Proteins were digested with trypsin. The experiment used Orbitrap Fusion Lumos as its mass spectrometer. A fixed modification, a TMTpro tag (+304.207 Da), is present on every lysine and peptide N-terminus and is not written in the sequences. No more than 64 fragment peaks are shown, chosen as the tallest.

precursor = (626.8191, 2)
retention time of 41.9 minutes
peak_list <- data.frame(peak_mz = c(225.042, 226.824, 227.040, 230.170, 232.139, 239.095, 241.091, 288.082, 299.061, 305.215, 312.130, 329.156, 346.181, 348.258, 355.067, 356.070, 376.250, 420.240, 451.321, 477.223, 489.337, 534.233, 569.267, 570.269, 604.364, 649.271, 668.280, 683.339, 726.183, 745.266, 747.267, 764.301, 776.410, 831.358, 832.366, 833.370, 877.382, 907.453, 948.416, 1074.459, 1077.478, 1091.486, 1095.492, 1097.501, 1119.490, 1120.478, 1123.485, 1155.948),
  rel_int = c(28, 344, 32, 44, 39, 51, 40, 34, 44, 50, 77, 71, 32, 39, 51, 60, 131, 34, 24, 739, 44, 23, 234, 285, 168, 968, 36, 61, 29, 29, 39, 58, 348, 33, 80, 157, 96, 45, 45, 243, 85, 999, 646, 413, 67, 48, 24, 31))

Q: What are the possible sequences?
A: ALDGDMNGR
Probability correct: 99%
Could also be: nothing close

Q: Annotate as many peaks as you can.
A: y2 at 232.139, int. DGD at 288.082, cleaved tag at 305.215, y3-NH3 at 329.156, y3 at 346.181, a1 at 348.258, b1 at 376.250, y4 at 477.223, b2 at 489.337, b3 at 604.364, y6 at 649.271, y7-NH3 at 747.267, y7 at 764.301, b5 at 776.410, y8 at 877.382, b6 at 907.453

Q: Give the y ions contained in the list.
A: y2, y3, y4, y6, y7 and y8.

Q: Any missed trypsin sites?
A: Zero.